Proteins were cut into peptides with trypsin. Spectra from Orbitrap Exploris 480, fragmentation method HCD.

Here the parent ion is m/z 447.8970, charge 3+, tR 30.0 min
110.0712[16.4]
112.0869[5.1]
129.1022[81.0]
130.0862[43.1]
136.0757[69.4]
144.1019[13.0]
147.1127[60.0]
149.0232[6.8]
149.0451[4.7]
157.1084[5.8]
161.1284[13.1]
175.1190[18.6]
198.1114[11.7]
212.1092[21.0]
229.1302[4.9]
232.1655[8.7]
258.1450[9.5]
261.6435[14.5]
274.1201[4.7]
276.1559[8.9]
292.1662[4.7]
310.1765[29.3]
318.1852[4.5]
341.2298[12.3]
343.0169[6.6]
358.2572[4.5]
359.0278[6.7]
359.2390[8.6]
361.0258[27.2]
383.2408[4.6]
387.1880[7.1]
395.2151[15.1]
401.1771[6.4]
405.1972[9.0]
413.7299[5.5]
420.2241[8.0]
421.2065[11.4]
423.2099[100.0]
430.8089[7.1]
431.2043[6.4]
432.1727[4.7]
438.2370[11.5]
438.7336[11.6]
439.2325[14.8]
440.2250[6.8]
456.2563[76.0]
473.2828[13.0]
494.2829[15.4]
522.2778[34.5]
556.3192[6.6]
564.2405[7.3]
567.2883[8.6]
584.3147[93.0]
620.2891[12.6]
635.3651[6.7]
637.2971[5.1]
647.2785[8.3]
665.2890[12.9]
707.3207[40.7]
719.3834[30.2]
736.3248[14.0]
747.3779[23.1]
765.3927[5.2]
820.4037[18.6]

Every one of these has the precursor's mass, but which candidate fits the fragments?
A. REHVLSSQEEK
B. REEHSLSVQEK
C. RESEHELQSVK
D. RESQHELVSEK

Option A. Match counts for b and y ions: 12 for A, 2 for B, 1 for C and 2 for D.

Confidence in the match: 99%
What each peak is:
- H immonium, 110.07
- R-NH3 immonium, 112.09
- y1-H2O, 129.10
- y1-NH3, 130.09
- y1, 147.11
- b3 2+, 212.11
- y2-H2O, 258.15
- b4 2+, 261.64
- y2, 276.16
- b5 2+, 318.19
- y3-H2O, 387.19
- a3, 395.22
- y3, 405.20
- b3, 423.21
- int SSQE, 432.17
- a4, 494.28
- b4, 522.28
- y5, 620.29
- b5, 635.37
- y6, 707.32
- y7, 820.40